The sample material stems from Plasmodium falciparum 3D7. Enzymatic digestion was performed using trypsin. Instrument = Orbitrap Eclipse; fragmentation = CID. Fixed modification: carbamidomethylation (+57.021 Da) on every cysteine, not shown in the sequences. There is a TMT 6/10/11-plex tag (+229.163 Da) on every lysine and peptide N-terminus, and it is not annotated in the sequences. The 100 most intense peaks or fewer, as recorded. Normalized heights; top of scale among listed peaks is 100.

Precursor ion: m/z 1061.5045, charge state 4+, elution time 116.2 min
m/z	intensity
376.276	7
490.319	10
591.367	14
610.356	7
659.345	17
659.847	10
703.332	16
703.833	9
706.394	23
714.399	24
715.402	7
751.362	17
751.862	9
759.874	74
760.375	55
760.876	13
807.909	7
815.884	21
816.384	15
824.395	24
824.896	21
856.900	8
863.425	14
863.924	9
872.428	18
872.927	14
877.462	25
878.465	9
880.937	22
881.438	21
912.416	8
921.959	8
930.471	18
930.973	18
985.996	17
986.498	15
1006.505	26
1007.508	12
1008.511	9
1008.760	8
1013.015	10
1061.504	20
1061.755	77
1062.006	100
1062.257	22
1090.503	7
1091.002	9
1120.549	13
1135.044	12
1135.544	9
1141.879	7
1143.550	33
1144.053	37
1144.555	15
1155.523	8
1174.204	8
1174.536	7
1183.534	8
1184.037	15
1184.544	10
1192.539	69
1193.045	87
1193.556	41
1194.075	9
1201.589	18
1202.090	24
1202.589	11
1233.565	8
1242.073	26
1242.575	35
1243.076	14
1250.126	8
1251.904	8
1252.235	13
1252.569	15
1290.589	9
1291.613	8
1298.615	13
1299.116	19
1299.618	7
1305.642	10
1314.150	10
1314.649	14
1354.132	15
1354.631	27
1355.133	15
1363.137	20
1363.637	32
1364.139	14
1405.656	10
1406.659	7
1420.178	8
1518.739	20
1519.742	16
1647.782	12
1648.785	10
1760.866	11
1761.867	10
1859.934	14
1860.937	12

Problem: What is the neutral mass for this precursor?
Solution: Applying (m/z − 1.00728) × 4 yields 4241.989 Da.

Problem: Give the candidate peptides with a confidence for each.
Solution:
  EQGGLYENGNNIEIVGEENIES(+79.97)DIS(+79.97)SKDTNK - 85%
  EQGGLYENGNNIEIVGEENIES(+79.97)DISS(+79.97)KDTNK - 15%

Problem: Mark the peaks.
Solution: 376.276 [y1], 490.319 [y2], 591.367 [y3], 610.356 [y7-H3PO4++], 659.345 [y7++], 659.847 [y7++ isotope], 706.394 [y4], 714.399 [b5], 715.402 [b5 isotope], 807.909 [y10-H3PO4++], 856.900 [y10++], 872.428 [y11-H3PO4++], 872.927 [y11-H3PO4++ isotope], 877.462 [b6], 878.465 [b6 isotope], 912.416 [y11-H2O++], 985.996 [y13-H3PO4++], 986.498 [y13-H3PO4++ isotope], 1006.505 [b7], 1007.508 [b7 isotope], 1008.511 [b7 2nd isotope], 1061.504 [p++++], 1061.755 [p++++ isotope], 1062.006 [p++++ 2nd isotope], 1062.257 [p++++ 3rd isotope], 1090.503 [y14-H2O++], 1091.002 [y14-H2O++ isotope], 1120.549 [b8], 1143.550 [y16-H3PO4++], 1144.053 [y16-H3PO4++ isotope], 1144.555 [y16-H3PO4++ 2nd isotope], 1183.534 [y16-H2O++], 1184.037 [y16-H2O++ isotope], 1184.544 [y16-H2O++ 2nd isotope], 1192.539 [y16++], 1193.045 [y16++ isotope], 1193.556 [y16++ 2nd isotope], 1233.565 [y17-NH3++], 1242.073 [y17++], 1242.575 [y17++ isotope], 1243.076 [y17++ 2nd isotope], 1291.613 [b10], 1298.615 [y18++], 1299.116 [y18++ isotope], 1299.618 [y18++ 2nd isotope], 1314.150 [y19-H3PO4++], 1314.649 [y19-H3PO4++ isotope], 1354.132 [y19-H2O++], 1354.631 [y19-NH3++], 1355.133 [y19-NH3++ isotope], 1363.137 [y19++], 1363.637 [y19++ isotope], 1364.139 [y19++ 2nd isotope], 1405.656 [b11], 1406.659 [b11 isotope], 1518.739 [b12], 1519.742 [b12 isotope], 1647.782 [b13], 1648.785 [b13 isotope], 1760.866 [b14], 1761.867 [b14 isotope], 1859.934 [b15], 1860.937 [b15 isotope]

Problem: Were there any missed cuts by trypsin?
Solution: 1 in total, after K27.

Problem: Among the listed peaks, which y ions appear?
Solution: y1, y2, y3, y4, y7, y10, y16, y17, y18 and y19.

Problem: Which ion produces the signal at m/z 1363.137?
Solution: Peak at m/z 1363.137, assigned y19++: the last 19 residues (EIVGEENIESDISSKDTNK), charge 2+.

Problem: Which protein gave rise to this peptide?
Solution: CCAAT-box DNA binding protein subunit B (PF3D7_0618000, C6KT20), residues 105 to 135.